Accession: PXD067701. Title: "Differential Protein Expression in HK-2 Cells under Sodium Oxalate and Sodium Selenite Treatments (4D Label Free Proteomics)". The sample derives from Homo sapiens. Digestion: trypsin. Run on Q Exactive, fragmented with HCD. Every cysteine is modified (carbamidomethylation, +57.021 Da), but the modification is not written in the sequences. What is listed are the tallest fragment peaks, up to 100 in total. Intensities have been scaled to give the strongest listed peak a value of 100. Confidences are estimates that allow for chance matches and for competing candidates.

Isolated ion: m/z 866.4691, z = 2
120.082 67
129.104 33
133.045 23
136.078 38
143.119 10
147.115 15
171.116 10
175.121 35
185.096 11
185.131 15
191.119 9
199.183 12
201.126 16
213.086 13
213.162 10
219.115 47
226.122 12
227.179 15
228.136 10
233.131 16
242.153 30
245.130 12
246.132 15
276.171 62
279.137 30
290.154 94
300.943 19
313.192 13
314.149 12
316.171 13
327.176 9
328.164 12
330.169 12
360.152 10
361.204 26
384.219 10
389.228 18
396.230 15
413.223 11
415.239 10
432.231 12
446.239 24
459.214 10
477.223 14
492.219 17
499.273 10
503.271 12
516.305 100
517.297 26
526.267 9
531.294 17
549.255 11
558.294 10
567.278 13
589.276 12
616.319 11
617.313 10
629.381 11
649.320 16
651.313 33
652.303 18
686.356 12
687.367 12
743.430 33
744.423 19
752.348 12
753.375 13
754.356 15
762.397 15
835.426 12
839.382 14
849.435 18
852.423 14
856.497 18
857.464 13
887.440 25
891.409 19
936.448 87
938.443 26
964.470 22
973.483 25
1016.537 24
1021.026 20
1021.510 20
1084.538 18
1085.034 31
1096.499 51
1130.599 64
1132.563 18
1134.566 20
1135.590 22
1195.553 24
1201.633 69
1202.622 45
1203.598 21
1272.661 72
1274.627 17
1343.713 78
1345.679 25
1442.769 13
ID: FAAVAAANCINIPLMR
Estimated probability: 0.99
Theoretical neutral mass: 1730.8960 Da
Share of listed intensity explained: 38%
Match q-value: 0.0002
Measured neutral mass: 1730.924 Da
Order not fixed by the main ion series: F1-A2, P13-M15
Ions assigned: y(1) = 175.121 | y(4) = 516.305 | y(5) = 629.381 | y(6) = 743.430 | y(7) = 856.497 | y(8) = 1016.537 | y(9) = 1130.599 | y(10) = 1201.633 | y(11) = 1272.661 | y(12) = 1343.713 | y(13) = 1442.769 | b(2) = 219.115 | b(3) = 290.154 | b(4) = 389.228 | b(6) = 531.294 | y(4)-NH3 = 499.273 | a(2) = 191.119 | precursor-H2O++ = 857.464 | AAV internal = 242.153 | AAVA internal = 313.192 | AAAN internal = 328.164 | imm(F) = 120.082 | imm(C(cam)) = 133.045